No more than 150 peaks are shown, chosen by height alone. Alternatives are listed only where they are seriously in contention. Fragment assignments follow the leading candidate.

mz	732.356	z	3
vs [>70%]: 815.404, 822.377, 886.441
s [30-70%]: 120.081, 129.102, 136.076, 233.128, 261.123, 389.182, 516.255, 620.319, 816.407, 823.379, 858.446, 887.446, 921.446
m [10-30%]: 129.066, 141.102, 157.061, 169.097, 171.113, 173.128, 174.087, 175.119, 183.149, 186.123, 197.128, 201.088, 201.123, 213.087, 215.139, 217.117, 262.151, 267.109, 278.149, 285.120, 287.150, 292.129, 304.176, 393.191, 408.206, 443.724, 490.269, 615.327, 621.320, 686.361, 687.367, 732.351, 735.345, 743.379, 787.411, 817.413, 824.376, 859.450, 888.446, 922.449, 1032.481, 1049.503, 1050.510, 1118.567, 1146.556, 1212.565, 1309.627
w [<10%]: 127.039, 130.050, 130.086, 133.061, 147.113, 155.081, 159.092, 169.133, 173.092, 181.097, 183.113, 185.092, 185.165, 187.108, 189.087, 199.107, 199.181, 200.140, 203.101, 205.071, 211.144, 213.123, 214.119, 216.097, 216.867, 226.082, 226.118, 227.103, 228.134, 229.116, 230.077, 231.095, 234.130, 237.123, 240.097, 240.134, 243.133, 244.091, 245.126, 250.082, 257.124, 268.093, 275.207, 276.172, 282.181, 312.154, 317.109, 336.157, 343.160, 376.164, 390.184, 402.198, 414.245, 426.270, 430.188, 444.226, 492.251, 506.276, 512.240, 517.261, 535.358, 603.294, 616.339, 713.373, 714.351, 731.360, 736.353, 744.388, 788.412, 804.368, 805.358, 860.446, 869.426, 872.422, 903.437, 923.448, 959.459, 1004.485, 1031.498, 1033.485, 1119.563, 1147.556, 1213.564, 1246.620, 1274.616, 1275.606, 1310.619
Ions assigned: [(120.08, "Imm-F"), (136.08, "Imm-Y"), (141.10, "internal-AP-CO"), (169.10, "internal-AP"), (171.11, "internal-VA"), (173.09, "internal-AE-CO"), (175.12, "y(1)"), (185.09, "internal-PD-CO"), (187.11, "internal-VS"), (200.14, "internal-QV-CO"), (201.09, "internal-AE"), (213.09, "internal-PD"), (228.13, "internal-QV"), (230.08, "internal-DN"), (233.13, "internal-PY-CO"), (234.13, "internal-PY-CO 13C"), (245.13, "y(2)-NH3"), (261.12, "internal-PY"), (262.15, "y(2)"), (287.15, "b(2)-NH3"), (292.13, "internal-YQ"), (304.18, "b(2)"), (312.15, "internal-PDV"), (317.11, "internal-SDN"), (343.16, "internal-DNI"), (376.16, "y(3)-NH3"), (389.18, "internal-PYQ"), (390.18, "internal-PYQ 13C"), (393.19, "y(3)"), (408.21, "b(7)++"), (443.72, "b(8)++"), (444.23, "b(8)++ 13C"), (492.25, "b(9)++"), (506.28, "y(4)"), (516.26, "b(4)"), (517.26, "b(4) 13C"), (603.29, "y(5)-NH3"), (615.33, "b(5)"), (620.32, "y(5)"), (621.32, "y(5) 13C"), (686.36, "b(6)"), (687.37, "b(6) 13C"), (732.35, "precursor+++"), (735.35, "y(6)"), (736.35, "y(6) 13C"), (787.41, "a(7)"), (788.41, "a(7) 13C"), (804.37, "y(7)-H2O"), (805.36, "y(7)-NH3"), (815.40, "b(7)"), (816.41, "b(7) 13C"), (817.41, "b(7) 13C2"), (822.38, "y(7)"), (823.38, "y(7) 13C"), (824.38, "y(7) 13C2"), (858.45, "a(8)"), (859.45, "a(8) 13C"), (860.45, "a(8) 13C2"), (886.44, "b(8)"), (887.45, "b(8) 13C"), (888.45, "b(8) 13C2"), (903.44, "y(8)-H2O"), (921.45, "y(8)"), (922.45, "y(8) 13C"), (923.45, "y(8) 13C2"), (1031.50, "y(9)-H2O"), (1032.48, "y(9)-NH3"), (1033.49, "y(9)-NH3 13C"), (1049.50, "y(9)"), (1050.51, "y(9) 13C"), (1118.57, "a(10)"), (1119.56, "a(10) 13C"), (1146.56, "b(10)"), (1147.56, "b(10) 13C"), (1212.57, "y(10)"), (1213.56, "y(10) 13C"), (1246.62, "a(11)"), (1274.62, "b(11)"), (1309.63, "y(11)")]
Likeliest peptide: FRPDVAEAPYQVSDNIMSR
Estimated confidence: very strong, 99%
Alternative assignments: none in contention
Share of listed intensity explained: 71%
Backbone bonds with an ion: 16 of 18
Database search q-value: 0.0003
Residues whose order the peaks leave open: F1-R2, P3-D4

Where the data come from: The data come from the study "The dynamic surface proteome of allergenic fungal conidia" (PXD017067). The sample: organism: Alternaria alternata; material: resting conidia. enzyme=trypsin. The mass spectrometer was Q Exactive.